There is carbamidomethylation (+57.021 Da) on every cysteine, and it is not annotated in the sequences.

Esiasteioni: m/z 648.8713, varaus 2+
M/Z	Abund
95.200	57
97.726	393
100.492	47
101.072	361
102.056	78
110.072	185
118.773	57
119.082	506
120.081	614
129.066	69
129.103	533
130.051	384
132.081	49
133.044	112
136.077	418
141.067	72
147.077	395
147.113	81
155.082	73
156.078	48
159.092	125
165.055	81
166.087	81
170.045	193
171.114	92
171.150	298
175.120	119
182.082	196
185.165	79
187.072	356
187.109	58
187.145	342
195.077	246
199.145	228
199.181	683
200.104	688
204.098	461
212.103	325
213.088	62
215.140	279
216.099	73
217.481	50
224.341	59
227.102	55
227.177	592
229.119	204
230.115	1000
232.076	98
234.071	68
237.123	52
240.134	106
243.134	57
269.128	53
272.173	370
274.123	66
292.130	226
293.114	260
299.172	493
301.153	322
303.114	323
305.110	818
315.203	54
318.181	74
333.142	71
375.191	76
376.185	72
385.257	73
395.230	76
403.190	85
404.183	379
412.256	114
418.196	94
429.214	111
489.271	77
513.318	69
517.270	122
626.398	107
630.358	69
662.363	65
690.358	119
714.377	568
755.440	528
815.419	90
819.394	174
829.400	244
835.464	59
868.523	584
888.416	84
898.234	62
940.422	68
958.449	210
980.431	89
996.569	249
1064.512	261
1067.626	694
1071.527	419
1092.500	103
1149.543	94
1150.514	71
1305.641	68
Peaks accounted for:
| m/z | ion |
|---|---|
| 175.120 | y1 |
| 272.173 | y2 |
| 385.257 | y3 |
| 513.318 | y4 |
| 626.398 | y5 |
| 755.440 | y6 |
| 868.523 | y7 |
| 1067.626 | y9 |
| 230.115 | b2 |
| 301.153 | b3 |
| 429.214 | b4 |
| 212.103 | b2-18 |
| 213.088 | b2-17 |
| 101.072 | imm. Q |
| 102.056 | imm. E |
Interpretation: TQAQIEIQIPR
Probability: 99%
PTMs: none; Calculated mass: 1295.7197 Da; Source protein: K Homology domain-containing protein (NEMVEDRAFT_v1g211503, A7SFJ6); Position in protein: 130-140; Observed mass: 1295.728 Da; Cleavage: one end was not made by the enzyme; Order not shown by the fragments: T1-Q2

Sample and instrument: The sample analysed here came from Nematostella vectensis. Sample details: material: whole polyps (3 females pooled); strain: North Carolina population; treatment: control (20 °C, normal conditions). The protease used was trypsin. The peptide ions were fragmented by HCD; the mass spectrometer was Q Exactive.